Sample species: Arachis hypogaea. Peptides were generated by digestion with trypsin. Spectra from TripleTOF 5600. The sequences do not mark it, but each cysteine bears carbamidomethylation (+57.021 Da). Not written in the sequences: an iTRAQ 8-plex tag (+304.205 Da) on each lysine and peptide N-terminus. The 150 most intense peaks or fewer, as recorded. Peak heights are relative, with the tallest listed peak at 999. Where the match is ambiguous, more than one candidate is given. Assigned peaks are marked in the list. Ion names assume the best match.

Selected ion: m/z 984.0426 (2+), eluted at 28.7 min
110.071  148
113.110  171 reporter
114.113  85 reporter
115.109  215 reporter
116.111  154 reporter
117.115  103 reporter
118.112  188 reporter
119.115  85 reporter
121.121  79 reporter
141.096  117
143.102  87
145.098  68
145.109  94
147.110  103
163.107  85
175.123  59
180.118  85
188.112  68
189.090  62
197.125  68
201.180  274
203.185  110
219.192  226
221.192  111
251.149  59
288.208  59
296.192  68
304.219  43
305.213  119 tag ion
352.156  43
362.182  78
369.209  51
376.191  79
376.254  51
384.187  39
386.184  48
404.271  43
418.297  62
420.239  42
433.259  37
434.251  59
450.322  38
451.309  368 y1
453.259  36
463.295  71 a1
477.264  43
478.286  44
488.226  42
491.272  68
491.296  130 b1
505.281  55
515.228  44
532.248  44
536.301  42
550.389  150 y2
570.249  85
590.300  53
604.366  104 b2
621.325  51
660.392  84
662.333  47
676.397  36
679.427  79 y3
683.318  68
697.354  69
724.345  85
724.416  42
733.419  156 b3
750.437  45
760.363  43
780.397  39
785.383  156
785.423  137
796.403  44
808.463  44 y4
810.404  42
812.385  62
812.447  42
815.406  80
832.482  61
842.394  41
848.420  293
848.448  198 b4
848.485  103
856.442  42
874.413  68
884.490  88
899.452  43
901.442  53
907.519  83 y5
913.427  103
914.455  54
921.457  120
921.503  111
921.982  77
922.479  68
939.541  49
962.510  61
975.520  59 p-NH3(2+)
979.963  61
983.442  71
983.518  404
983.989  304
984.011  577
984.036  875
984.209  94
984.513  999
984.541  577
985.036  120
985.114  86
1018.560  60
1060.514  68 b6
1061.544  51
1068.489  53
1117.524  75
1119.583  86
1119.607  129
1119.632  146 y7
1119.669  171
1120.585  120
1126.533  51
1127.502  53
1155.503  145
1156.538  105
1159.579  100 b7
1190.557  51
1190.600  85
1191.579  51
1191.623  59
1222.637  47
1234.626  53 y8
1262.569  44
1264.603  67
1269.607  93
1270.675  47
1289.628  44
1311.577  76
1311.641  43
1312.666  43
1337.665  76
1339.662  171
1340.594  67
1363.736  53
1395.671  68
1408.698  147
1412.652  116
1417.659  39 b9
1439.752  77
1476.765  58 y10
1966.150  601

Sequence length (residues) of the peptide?
11 residues in total.

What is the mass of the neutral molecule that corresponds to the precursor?
First m/z − 1.00728, then × 2: 1966.071 Da.

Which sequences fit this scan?
WLEDPDVEEVK (secure)

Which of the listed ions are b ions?
b1, b2, b3, b4, b6, b7 and b9.

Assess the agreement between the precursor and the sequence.
Calculation gives m/z 984.0327, hence an error of +10.0 ppm.